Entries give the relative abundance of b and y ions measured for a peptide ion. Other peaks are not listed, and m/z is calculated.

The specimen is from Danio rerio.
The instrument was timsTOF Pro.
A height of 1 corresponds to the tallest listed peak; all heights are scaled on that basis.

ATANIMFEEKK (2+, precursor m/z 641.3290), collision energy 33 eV
244.129 / 0.151 b3+; 275.208 / 0.488 y2+
358.172 / 0.256 b4+; 404.250 / 0.488 y3+
471.256 / 0.442 b5+; 533.293 / 0.604 y4+
602.297 / 0.663 b6+; 680.361 / 0.535 y5+
749.365 / 0.291 b7+; 811.402 / 0.756 y6+
924.486 / 1.000 y7+; 1038.529 / 0.105 y8+
1109.566 / 0.244 y9+; 1210.614 / 0.395 y10+

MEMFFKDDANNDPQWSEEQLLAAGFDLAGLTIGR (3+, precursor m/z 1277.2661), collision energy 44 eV
345.224 / 0.350 y3+; 446.272 / 0.583 y4+
539.199 / 0.317 b4+; 559.356 / 0.417 y5+
616.378 / 1.000 y6+; 686.268 / 0.317 b5+
687.415 / 0.667 y7+; 872.983 / 0.900 y17++
915.526 / 0.350 y9+; 935.382 / 0.633 b15++
1043.419 / 0.650 b17++; 1062.594 / 0.367 y10+
1119.616 / 0.383 y11+; 1190.653 / 0.417 y12+
1228.512 / 0.150 b20++; 1261.690 / 0.150 y13+
1285.054 / 0.850 b21++; 1320.573 / 0.483 b22++
1356.091 / 0.683 b23++

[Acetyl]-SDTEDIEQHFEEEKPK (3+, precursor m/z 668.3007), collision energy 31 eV
244.166 / 0.170 y2+; 245.077 / 0.154 b2+
346.124 / 0.224 b3+; 372.261 / 0.178 y3+
475.167 / 0.208 b4+; 501.303 / 0.145 y4+
522.261 / 0.232 y8++; 586.291 / 0.216 y9++
590.194 / 0.158 b5+; 630.346 / 0.386 y5+
650.812 / 0.722 y10++; 703.278 / 0.037 b6+
707.354 / 0.183 y11++; 759.388 / 0.261 y6+
764.868 / 1.000 y12++; 829.389 / 0.573 y13++
879.913 / 0.340 y14++; 906.457 / 0.407 y7+
928.895 / 0.170 b15++; 937.426 / 0.407 y15++
1043.516 / 0.087 y8+; 1171.574 / 0.091 y9+

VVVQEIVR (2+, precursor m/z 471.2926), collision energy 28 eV
274.187 / 0.508 y2+; 298.213 / 0.377 b3+
387.271 / 0.438 y3+; 426.271 / 0.169 b4+
516.314 / 0.892 y4+; 555.314 / 0.085 b5+
644.373 / 1.000 y5+; 668.398 / 0.192 b6+
743.441 / 0.954 y6+; 842.509 / 0.269 y7+

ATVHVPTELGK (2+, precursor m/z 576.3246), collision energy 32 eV
204.134 / 0.140 y2+; 317.218 / 0.128 y3+
409.219 / 1.000 b4+; 446.261 / 0.103 y4+
508.288 / 0.395 b5+; 547.309 / 0.176 y5+
605.341 / 0.085 b6+; 644.361 / 0.848 y6+
706.388 / 0.179 b7+; 743.430 / 0.417 y7+
835.431 / 0.246 b8+; 880.489 / 0.264 y8+
948.515 / 0.055 b9+; 979.557 / 0.097 y9+
1005.536 / 0.058 b10+

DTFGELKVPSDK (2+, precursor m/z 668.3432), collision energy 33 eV
217.082 / 0.635 b2+; 262.140 / 0.339 y2+
349.172 / 0.496 y3+; 364.150 / 0.644 b3+
421.172 / 0.235 b4+; 446.225 / 1.000 y4+
545.293 / 0.913 y5+; 550.214 / 0.574 b5+
663.298 / 0.400 b6+; 673.388 / 0.252 y6+
786.472 / 0.296 y7+; 791.393 / 0.174 b7+
890.462 / 0.165 b8+; 915.515 / 0.365 y8+
972.536 / 0.087 y9+; 987.515 / 0.330 b9+
1074.547 / 0.287 b10+; 1119.604 / 0.087 y10+
1189.573 / 0.096 b11+; 1220.652 / 0.183 y11+

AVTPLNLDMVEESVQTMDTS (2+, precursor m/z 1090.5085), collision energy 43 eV
272.160 / 0.650 b3+; 322.124 / 0.750 y3+
453.165 / 1.000 y4+; 482.297 / 0.612 b5+
554.213 / 0.825 y5+; 596.340 / 0.513 b6+
682.271 / 0.675 y6+; 709.424 / 0.275 b7+
781.340 / 0.625 y7+; 824.451 / 0.325 b8+
868.372 / 0.262 y8+; 955.492 / 0.150 b9+
997.414 / 0.125 y9+; 1054.560 / 0.475 b10+
1126.457 / 0.137 y10+; 1183.603 / 0.275 b11+
1225.525 / 0.112 y11+; 1312.645 / 0.125 b12+
1498.746 / 0.112 b14+

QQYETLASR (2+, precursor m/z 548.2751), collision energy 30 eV
257.124 / 0.184 b2+; 262.151 / 0.298 y2+
333.188 / 0.420 y3+; 420.188 / 0.135 b3+
446.272 / 0.633 y4+; 547.320 / 1.000 y5+
676.362 / 0.510 y6+; 839.426 / 0.359 y7+
967.484 / 0.041 y8+

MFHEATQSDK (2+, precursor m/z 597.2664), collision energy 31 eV
262.140 / 0.333 y2+; 279.116 / 0.103 b2+
349.172 / 0.588 y3+; 416.175 / 1.000 b3+
477.230 / 0.333 y4+; 545.218 / 0.431 b4+
578.278 / 0.662 y5+; 616.255 / 0.221 b5+
649.315 / 0.510 y6+; 717.302 / 0.235 b6+
778.358 / 0.564 y7+; 845.361 / 0.240 b7+
915.417 / 0.118 y8+; 932.393 / 0.103 b8+
1047.420 / 0.059 b9+; 1062.485 / 0.162 y9+

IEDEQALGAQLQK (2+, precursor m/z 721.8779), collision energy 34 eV
275.171 / 0.783 y2+; 358.161 / 0.550 b3+
388.255 / 0.833 y3+; 487.203 / 0.733 b4+
516.314 / 0.433 y4+; 587.351 / 1.000 y5+
615.262 / 0.917 b5+; 644.373 / 0.950 y6+
757.457 / 0.183 y7+; 799.383 / 0.333 b7+
828.494 / 0.200 y8+; 927.442 / 0.433 b9+
956.552 / 0.850 y9+; 1085.595 / 0.417 y10+
1200.622 / 0.367 y11+

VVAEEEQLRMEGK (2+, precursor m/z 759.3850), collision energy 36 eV
199.144 / 0.790 b2+; 204.134 / 0.614 y2+
270.181 / 1.000 b3+; 333.177 / 0.333 y3+
464.217 / 0.947 y4+; 528.266 / 0.631 b5+
620.318 / 0.930 y5+; 657.309 / 0.562 b6+
733.403 / 0.386 y6+; 785.368 / 0.316 b7+
861.461 / 0.544 y7+; 898.452 / 0.509 b8+
990.504 / 0.719 y8+; 1119.546 / 0.719 y9+
1314.636 / 0.193 b11+; 1319.626 / 0.193 y11+

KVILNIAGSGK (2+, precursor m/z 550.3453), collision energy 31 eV
204.134 / 0.079 y2+; 228.171 / 0.182 b2+
291.166 / 0.349 y3+; 341.255 / 0.397 b3+
348.188 / 0.428 y4+; 419.225 / 1.000 y5+
454.339 / 0.802 b4+; 532.309 / 0.468 y6+
646.352 / 0.333 y7+; 681.466 / 0.190 b6+
759.436 / 0.635 y8+; 872.520 / 0.389 y9+
971.588 / 0.175 y10+

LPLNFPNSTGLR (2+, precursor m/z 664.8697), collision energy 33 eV
211.144 / 0.074 b2+; 324.228 / 0.267 b3+
438.271 / 0.261 b4+; 446.272 / 0.352 y4+
533.304 / 0.415 y5+; 585.340 / 0.409 b5+
647.347 / 0.409 y6+; 682.392 / 0.136 b6+
744.400 / 1.000 y7+; 891.468 / 0.477 y8+
1005.511 / 0.369 y9+; 1118.595 / 0.068 y10+